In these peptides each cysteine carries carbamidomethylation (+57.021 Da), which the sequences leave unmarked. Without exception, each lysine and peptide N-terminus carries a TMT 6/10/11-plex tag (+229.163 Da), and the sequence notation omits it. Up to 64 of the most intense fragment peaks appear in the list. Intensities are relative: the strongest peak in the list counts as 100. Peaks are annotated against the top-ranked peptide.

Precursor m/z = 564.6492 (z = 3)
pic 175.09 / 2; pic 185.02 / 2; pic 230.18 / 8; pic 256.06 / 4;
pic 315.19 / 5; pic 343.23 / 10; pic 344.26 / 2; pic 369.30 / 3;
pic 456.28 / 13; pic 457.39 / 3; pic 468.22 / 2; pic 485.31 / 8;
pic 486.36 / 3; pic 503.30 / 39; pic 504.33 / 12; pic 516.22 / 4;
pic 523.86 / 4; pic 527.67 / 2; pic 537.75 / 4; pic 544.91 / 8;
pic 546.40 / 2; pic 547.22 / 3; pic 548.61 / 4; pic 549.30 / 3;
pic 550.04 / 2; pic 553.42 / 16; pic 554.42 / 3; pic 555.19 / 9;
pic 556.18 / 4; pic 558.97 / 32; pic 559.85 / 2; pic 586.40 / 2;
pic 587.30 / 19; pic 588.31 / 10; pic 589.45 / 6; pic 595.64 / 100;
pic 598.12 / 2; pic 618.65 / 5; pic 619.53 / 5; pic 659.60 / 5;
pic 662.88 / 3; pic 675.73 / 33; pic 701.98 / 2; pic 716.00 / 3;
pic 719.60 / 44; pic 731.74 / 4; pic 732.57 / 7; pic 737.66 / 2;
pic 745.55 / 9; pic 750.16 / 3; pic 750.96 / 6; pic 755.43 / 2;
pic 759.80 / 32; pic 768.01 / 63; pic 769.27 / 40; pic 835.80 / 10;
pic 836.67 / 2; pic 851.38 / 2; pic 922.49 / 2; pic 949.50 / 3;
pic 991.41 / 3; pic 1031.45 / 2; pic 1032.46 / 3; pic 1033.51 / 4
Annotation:
175.09 → y1
503.30 → y4
553.42 → y10^2
675.73 → y12^2
343.23 → b1
587.30 → b3
595.64 → b9^2
716.00 → b11^2
759.80 → b12^2
485.31 → y4-H2O
315.19 → a1
456.28 → b2 or y8^2
558.97 → precursor-H2O^3
486.36 → y4-H2O M+1
504.33 → y4 M+1
588.31 → b3 M+1
Call: IIMPPSALDQLSR plus a sodium ion in place of a proton (+21.982 Da), site not determined 0.90
Organism: Homo sapiens | Neutral mass: 1690.926 Da

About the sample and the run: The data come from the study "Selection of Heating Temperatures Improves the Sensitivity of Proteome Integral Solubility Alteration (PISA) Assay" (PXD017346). Organism: Homo sapiens. Conditions of this sample: material: cell line lysate. The peptides result from digestion with trypsin. Instrument: Orbitrap Fusion (fragmentation by CID). Fragments were measured at unit resolution, so match them within 0.5 m/z.